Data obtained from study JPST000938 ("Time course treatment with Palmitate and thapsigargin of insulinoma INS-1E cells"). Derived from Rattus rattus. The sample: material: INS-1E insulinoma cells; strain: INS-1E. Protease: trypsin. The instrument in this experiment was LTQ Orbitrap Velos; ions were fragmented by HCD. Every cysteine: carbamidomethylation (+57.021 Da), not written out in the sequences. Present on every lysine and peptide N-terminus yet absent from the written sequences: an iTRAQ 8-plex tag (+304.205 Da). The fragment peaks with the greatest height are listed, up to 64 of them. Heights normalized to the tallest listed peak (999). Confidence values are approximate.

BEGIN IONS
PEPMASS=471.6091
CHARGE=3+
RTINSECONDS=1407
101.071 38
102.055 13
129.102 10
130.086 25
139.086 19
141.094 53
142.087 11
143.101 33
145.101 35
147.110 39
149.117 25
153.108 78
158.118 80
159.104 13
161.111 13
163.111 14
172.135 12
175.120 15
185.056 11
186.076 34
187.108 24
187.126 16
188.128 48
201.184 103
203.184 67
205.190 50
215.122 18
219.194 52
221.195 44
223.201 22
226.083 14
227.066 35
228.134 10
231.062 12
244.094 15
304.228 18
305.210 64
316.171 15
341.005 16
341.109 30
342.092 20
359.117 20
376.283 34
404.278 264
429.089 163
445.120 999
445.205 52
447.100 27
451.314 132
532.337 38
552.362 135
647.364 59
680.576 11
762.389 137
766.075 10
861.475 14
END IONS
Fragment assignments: 101.071 imm. Q, 305.210 intact tag, 359.117 internal QDD, 376.283 a1, 404.278 b1, 451.314 y1, 532.337 b2, 552.362 y2, 647.364 b3, 762.389 b4
Match: VQDDVTK (confidence 0.99)
Mods: only the fixed ones
Elemental formula: C47[13C]14H105N15[15N]2O20
Monoisotopic mass: 1411.8132 Da
Explained intensity: 27%
Cleavages seen: 6 of 6
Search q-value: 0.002
Neutral mass: 1411.805 Da
Order not shown by the fragments: none